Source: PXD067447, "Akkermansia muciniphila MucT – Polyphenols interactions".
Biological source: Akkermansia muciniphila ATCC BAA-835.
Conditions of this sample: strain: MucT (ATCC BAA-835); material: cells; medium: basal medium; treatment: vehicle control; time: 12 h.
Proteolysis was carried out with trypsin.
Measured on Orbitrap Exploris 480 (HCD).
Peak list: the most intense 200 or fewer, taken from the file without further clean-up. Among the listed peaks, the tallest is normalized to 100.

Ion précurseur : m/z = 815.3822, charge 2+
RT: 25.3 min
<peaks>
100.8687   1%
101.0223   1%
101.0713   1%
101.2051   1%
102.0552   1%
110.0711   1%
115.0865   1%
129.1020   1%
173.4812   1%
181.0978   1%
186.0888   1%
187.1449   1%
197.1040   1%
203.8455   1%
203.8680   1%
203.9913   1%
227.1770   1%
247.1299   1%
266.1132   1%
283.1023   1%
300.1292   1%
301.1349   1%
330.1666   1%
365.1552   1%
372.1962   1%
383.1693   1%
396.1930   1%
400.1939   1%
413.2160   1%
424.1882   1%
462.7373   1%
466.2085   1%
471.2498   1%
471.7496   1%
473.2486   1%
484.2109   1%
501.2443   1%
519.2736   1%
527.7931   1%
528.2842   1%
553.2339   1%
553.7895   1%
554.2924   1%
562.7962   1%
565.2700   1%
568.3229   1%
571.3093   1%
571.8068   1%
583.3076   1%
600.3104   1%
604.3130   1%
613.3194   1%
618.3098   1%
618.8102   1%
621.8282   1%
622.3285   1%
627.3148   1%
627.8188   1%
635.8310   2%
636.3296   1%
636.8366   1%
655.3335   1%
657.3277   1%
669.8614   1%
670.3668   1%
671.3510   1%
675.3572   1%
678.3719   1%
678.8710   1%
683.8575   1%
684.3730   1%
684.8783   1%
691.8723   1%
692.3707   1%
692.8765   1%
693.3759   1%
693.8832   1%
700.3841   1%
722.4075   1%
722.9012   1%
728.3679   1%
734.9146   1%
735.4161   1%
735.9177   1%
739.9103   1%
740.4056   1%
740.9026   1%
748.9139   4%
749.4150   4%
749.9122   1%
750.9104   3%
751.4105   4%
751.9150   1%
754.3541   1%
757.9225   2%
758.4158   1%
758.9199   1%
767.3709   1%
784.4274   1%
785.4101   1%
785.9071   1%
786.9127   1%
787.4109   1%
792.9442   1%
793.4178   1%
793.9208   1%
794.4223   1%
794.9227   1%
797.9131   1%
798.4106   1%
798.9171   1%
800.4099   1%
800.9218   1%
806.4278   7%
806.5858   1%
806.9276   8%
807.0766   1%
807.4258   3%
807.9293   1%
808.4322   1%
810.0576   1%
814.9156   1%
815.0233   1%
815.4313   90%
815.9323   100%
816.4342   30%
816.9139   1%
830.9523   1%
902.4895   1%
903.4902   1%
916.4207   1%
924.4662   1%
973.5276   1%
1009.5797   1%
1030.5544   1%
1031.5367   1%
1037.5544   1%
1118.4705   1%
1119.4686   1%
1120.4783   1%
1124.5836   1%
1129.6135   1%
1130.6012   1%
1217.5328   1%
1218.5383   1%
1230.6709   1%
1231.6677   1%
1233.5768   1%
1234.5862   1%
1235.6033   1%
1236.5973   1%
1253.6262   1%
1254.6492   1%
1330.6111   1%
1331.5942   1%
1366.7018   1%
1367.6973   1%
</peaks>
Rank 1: NGQLVSDYSIECSSK
Confidence in the match: fairly confident
Modified residues: none; Formula: C67H108N18O27S; Theoretical neutral mass: 1628.7352 Da; Mass error: +9.0 ppm; Intensity explained: 2%; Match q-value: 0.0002; Protein: Uncharacterized protein (Amuc_1144, B2UR85); Neutral mass: 1628.750 Da; Residues the ladder does not order: N1-Q3, S6-D7, Y8-I10, C12-K15
Fragment assignments:
ion	m/z
y4	424.1882
y5	553.2339
y8	916.4207
y10	1118.4705
y11	1217.5328
y12	1330.6111
b3	300.1292
b4	413.2160
y1-H2O	129.1020
b3-NH3	283.1023
b4-NH3	396.1930
Imm-Q	101.0713
Imm-E	102.0552
b3 iso1	301.1349
y10 iso1	1119.4686
y10 iso2	1120.4783
y11 iso1	1218.5383